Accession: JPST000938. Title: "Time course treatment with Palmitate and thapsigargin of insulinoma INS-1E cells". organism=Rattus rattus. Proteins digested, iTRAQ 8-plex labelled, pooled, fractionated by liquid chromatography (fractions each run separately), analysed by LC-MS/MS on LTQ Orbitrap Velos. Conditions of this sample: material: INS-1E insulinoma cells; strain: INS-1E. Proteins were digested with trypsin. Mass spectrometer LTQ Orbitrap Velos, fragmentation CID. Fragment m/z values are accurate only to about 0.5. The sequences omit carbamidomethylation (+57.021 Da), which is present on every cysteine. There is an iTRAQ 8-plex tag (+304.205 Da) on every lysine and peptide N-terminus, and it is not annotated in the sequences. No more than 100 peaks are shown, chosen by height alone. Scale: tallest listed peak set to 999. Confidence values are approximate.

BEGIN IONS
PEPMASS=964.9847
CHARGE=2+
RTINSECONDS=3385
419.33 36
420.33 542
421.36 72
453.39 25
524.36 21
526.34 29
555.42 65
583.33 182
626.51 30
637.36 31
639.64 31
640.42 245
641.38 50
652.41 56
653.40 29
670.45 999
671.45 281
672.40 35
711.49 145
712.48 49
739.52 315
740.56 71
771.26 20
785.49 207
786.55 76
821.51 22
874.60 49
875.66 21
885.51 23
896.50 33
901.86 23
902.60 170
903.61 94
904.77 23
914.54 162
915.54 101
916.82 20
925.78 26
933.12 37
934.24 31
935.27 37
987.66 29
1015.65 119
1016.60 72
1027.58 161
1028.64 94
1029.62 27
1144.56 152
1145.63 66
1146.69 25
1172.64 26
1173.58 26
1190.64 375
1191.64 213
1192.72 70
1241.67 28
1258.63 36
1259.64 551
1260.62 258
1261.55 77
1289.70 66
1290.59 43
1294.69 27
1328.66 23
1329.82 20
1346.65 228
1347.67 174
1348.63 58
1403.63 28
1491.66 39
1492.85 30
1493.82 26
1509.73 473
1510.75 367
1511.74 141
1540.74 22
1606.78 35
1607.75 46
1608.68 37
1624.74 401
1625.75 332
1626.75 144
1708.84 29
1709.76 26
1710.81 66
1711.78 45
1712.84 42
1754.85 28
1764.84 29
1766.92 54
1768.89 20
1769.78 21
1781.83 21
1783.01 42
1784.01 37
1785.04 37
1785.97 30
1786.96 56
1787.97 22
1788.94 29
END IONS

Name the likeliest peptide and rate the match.
DYGVYLEDSGHTLR - 0.99

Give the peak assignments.
420.33 b1; 421.36 b1 13C; 526.34 y4; 555.42 a2; 583.33 b2 or y5; 640.42 b3; 641.38 b3 13C; 652.41 y6-H2O; 670.45 y6; 671.45 y6 13C; 711.49 a4; 739.52 b4; 740.56 b4 13C; 785.49 y7; 786.55 y7 13C; 874.60 a5; 896.50 y8-H2O; 902.60 b5; 903.61 b5 13C; 914.54 y8; 915.54 y8 13C; 987.66 a6; 1015.65 b6; 1016.60 b6 13C; 1027.58 y9; 1028.64 y9 13C; 1144.56 b7; 1145.63 b7 13C; 1172.64 y10-H2O; 1190.64 y10; 1191.64 y10 13C; 1241.67 b8-H2O; 1259.64 b8; 1260.62 b8 13C; 1289.70 y11; 1290.59 y11 13C; 1346.65 b9 or y12; 1403.63 b10; 1509.73 y13; 1510.75 y13 13C; 1540.74 b11; 1754.85 b13

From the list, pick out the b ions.
b1, b3, b4, b5, b6, b7, b8, b10, b11 and b13.

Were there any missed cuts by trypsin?
Count: 0.